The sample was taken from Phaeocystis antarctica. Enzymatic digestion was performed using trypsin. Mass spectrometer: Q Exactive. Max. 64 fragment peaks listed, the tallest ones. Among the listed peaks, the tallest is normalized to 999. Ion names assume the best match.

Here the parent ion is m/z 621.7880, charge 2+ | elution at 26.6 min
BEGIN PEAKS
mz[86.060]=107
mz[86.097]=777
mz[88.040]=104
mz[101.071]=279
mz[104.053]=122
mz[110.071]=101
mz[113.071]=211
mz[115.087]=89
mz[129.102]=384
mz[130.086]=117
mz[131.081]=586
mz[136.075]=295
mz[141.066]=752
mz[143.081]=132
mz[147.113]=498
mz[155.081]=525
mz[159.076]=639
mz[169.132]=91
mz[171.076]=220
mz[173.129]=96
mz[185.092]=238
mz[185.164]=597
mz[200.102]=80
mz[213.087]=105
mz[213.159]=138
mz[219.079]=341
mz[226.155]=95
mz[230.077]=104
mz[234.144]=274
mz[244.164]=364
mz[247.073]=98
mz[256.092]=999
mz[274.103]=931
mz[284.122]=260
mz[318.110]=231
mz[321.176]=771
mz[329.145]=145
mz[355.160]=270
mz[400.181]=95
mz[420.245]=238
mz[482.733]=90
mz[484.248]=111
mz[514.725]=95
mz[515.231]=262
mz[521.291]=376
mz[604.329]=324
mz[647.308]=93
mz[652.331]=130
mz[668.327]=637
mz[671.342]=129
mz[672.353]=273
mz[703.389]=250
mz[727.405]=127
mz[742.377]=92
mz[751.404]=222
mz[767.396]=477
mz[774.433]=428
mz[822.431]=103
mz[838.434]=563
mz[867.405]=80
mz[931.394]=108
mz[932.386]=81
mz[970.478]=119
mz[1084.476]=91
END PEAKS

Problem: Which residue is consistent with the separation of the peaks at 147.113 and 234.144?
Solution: The residue matching the gap of 87.031 is serine (S), residue mass 87.032.

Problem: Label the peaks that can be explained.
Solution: {"imm D": 88.04, "imm M": 104.05, "y1-H2O": 129.10, "y1-NH3": 130.09, "a2": 131.08, "b2-H2O": 141.07, "y1": 147.11, "b2": 159.08, "internal DM-CO": 219.08, "y2": 234.14, "internal DM": 247.07, "b3-H2O": 256.09, "b3": 274.10, "internal DMA": 318.11, "y3": 321.18, "y4": 420.25, "y5": 521.29, "y6-CH4SO": 604.33, "y6": 668.33, "y7": 767.40, "y8-CH4SO": 774.43, "y8": 838.43}

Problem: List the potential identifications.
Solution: GTDMAVM(+15.99)TVSSK
Posterior probability: 98%